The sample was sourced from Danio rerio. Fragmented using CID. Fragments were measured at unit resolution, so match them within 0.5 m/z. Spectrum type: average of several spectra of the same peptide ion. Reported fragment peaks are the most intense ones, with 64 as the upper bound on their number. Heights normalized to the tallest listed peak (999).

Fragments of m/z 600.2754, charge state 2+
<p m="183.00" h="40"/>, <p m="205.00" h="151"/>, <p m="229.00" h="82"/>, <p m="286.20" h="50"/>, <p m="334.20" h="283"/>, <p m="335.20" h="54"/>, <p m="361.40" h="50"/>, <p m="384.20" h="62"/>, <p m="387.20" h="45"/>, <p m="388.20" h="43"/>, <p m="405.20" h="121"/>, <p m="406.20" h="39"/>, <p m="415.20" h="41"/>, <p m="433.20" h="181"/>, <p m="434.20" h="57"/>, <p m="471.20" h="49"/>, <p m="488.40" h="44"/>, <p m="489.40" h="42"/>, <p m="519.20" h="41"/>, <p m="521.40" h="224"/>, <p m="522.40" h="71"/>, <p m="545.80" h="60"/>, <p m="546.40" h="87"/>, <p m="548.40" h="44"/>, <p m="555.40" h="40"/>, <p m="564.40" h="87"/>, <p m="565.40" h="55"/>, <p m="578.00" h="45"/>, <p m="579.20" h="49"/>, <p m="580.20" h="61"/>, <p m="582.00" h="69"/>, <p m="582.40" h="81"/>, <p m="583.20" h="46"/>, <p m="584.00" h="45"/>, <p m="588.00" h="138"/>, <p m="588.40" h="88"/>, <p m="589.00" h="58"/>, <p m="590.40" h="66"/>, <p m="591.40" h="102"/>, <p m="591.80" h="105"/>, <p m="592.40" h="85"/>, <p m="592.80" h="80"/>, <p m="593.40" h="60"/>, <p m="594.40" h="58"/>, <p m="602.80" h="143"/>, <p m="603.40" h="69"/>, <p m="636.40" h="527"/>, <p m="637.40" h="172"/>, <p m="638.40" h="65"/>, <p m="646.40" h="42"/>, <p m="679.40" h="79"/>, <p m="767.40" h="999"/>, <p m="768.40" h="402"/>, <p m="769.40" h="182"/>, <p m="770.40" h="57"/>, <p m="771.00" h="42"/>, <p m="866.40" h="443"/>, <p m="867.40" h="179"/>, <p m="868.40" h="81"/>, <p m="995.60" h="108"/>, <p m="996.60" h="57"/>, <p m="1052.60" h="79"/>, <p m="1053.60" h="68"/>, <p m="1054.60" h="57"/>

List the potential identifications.
FGEVMDC(+57.02)TIK, 99%

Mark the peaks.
[(361.40, "y3"), (521.40, "y4"), (636.40, "y5"), (767.40, "y6"), (384.20, "y6^2+"), (866.40, "y7"), (995.60, "y8"), (1052.60, "y9"), (205.00, "b2"), (334.20, "b3"), (433.20, "b4"), (564.40, "b5"), (679.40, "b6"), (415.20, "b4-H2O"), (546.40, "b5-H2O"), (405.20, "a4"), (591.40, "p-H2O^2+"), (434.20, "b4 iso1"), (522.40, "y4 iso1"), (637.40, "y5 iso1"), (768.40, "y6 iso1"), (867.40, "y7 iso1"), (996.60, "y8 iso1")]

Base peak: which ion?
The signal at m/z 767.40 is annotated y6: the last 6 residues (MDCTIK), charge 1+.

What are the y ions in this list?
y3, y4, y5, y6, y7, y8 and y9.

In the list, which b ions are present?
b2, b3, b4, b5 and b6.